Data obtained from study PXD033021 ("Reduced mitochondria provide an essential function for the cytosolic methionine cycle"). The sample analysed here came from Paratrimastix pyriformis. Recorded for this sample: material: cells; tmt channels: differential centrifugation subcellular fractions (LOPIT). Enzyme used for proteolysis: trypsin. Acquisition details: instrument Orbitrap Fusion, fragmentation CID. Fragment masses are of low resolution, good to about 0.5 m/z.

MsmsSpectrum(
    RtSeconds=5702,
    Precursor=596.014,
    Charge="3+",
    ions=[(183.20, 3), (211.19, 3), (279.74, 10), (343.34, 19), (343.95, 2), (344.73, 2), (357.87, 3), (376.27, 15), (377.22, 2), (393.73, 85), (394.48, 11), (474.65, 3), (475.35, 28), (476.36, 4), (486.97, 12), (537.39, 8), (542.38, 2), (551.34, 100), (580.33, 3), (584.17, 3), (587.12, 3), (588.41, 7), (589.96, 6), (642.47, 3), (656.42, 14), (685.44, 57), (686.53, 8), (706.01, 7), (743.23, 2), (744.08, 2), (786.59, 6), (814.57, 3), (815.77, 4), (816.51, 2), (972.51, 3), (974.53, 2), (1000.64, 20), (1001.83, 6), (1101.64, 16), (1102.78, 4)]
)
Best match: [TMT6plex]-RGDIDWEPIVK[TMT6plex] (confident)
PTMs: a TMT 6/10/11-plex tag on the N-terminus and a TMT 6/10/11-plex tag on K11
Calculated mass: 1785.0191 Da
Share of listed intensity explained: 87%
Bonds covered: 7 of 10
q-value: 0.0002
Source protein: 26S proteasome regulatory subunit S10B B (PAPYR_4116, A0ABQ8UMN2)
Species: Paratrimastix pyriformis
Order not fixed by the main ion series: R1-D3, I4-D5
Interpreted peaks:
- y1, 376.27
- y2, 475.35
- y3, 588.41
- y4, 685.44
- y4 2+, 343.34
- y5, 814.57
- y6, 1000.64
- b3 2+, 279.74
- b5, 786.59
- b5 2+, 393.73
- b6, 972.51
- b6 2+, 486.97
- b7, 1101.64
- b7 2+, 551.34
- b9 2+, 656.42
- b10 2+, 706.01
- y1 M+1, 377.22
- y2 M+1, 476.36
- y4 M+1, 686.53
- y6 M+1, 1001.83
- b7 M+1, 1102.78